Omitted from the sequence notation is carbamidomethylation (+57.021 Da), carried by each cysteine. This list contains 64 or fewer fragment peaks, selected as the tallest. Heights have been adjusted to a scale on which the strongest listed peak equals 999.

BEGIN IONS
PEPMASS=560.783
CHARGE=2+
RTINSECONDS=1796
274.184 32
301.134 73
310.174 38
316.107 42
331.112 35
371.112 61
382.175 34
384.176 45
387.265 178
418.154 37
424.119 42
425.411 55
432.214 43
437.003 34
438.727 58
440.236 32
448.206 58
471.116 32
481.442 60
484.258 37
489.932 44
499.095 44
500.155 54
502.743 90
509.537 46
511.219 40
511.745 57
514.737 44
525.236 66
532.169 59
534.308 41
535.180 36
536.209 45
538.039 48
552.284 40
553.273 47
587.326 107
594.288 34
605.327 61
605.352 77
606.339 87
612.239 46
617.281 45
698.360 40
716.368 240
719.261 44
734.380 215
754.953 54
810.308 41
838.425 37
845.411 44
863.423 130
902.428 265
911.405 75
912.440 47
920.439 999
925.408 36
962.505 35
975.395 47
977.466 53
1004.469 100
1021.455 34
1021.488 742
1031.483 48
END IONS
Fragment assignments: 920.439 y7, 1021.488 y8, 902.428 y7-H2O, 716.368 y5-H2O, 734.380 y5, 387.265 y3, 863.423 y6, 587.326 y4-H2O, 1004.469 y8-NH3, 502.743 y8-NH3++, 605.327 y4, 845.411 y6-H2O, 432.214 y6++, 274.184 y2
Candidate sequences:
1. VTGEEW[+31.9898]LVR, 0.90
Modifications: dioxidation on W6
Bond coverage: 7 of 8
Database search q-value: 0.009
Protein's organism: Bos taurus
Observed mass: 1119.551 Da
Order taken from the database: V8-R9

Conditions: Species of origin: Bos taurus. Pools of 4 embryos lysed and digested with trypsin/LysC using the PreOmics iST kit; one embryo equivalent loaded on an Aurora C18 column, 120 min nanoElute gradient, timsTOF Pro PASEF DDA, spectral-count label-free quantification. Digestion protease: trypsin. Analysis was carried out on timsTOF.